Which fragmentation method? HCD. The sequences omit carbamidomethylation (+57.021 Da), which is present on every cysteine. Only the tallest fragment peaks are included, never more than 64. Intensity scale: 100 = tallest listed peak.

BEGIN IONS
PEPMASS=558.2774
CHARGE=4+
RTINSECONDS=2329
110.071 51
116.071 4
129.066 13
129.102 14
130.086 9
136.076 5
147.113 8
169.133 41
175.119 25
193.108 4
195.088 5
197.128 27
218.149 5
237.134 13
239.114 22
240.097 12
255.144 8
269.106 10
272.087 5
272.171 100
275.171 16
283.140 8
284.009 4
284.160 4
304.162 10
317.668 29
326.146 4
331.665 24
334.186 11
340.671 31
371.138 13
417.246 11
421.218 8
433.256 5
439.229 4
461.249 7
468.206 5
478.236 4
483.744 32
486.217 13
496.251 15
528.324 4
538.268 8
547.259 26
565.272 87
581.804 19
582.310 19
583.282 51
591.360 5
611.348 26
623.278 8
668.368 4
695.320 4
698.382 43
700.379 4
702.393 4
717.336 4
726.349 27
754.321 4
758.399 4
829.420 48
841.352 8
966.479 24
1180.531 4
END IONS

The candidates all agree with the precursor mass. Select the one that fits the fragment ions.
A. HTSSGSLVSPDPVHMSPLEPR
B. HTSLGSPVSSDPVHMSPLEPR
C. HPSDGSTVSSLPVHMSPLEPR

B; HTSLGSPVSSDPVHMSPLEPR.

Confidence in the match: firm
Fragment assignments: 110.071 = imm. H, 169.133 = internal PV-CO, 175.119 = y1, 197.128 = internal PV, 237.134 = internal VH, 239.114 = b2, 255.144 = y2-NH3, 269.106 = internal HM, 272.171 = y2, 283.140 = b6-H2O++, 284.160 = internal SPV, 326.146 = b3, 331.665 = b7-H2O++, 334.186 = internal PVH, 340.671 = b7++, 421.218 = b4-H2O, 439.229 = b4, 478.236 = b5-H2O, 483.744 = y8++, 486.217 = internal PVSSD, 496.251 = b5, 565.272 = b6-H2O, 581.804 = y10++, 582.310 = y10++ 13C, 583.282 = b6, 611.348 = y5, 698.382 = y6, 726.349 = y13++, 829.420 = y7, 966.479 = y8